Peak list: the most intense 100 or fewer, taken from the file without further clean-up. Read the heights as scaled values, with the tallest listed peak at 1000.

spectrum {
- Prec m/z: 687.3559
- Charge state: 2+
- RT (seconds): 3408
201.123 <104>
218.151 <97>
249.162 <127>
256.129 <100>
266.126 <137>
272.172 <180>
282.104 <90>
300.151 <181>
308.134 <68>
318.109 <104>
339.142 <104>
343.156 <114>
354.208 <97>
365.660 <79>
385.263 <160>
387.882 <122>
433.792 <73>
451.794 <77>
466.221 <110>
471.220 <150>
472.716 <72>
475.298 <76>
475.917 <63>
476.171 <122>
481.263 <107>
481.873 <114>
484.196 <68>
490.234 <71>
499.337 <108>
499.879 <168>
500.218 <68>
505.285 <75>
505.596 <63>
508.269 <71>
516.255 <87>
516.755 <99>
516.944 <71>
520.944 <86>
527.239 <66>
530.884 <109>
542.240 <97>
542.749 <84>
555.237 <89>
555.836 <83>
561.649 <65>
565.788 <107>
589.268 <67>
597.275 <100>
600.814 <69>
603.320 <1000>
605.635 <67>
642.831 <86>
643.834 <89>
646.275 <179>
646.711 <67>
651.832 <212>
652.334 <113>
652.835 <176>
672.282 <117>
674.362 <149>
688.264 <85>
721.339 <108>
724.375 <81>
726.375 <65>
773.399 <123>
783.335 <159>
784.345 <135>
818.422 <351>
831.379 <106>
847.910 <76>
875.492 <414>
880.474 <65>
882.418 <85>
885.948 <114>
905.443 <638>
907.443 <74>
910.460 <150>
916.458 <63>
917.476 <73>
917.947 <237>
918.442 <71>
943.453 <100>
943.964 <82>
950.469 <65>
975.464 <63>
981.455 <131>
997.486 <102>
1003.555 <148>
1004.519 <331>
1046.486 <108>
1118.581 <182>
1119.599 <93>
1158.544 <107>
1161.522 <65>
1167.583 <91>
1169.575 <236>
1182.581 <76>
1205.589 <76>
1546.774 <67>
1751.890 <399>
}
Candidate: APSDGAYDVILPR (confidence 99%)
Formula: C61H96N16O20; Calculated monoisotopic mass: 1372.6987 Da; Precursor error: -1.0 ppm; Share of listed intensity explained: 22%; Backbone bonds with an ion: 7 of 12; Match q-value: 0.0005; Protein match: G-protein coupled receptor family C group 5 member C (GPRC5C, Q2YDG0); Protein positions: 382-394; Taxon: Bos taurus; Order not shown by the fragments: G5-A6, Y7-I10, P12-R13
Labelled peaks:
- 603.320: y11²⁺
- 875.492: y7
- 651.832: y12²⁺
- 1118.581: y10
- 272.172: y2
- 652.835: y12²⁺ 13C2
- 385.263: y3
- 1003.555: y9
- 652.334: y12²⁺ 13C
- 256.129: b3
- 642.831: y12-H2O²⁺
Likely interfering peptide: LDAAM(+15.99)AGHIYVSGSAPSFPR (3+, m/z 688.34): b6 589.268, y6 674.362, y9 905.443, y10 1004.519, y11 1167.583

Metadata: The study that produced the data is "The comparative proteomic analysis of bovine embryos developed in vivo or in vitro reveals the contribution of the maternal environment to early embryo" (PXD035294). The sample was sourced from Bos taurus. Proteolysis was carried out with trypsin. Measured on timsTOF.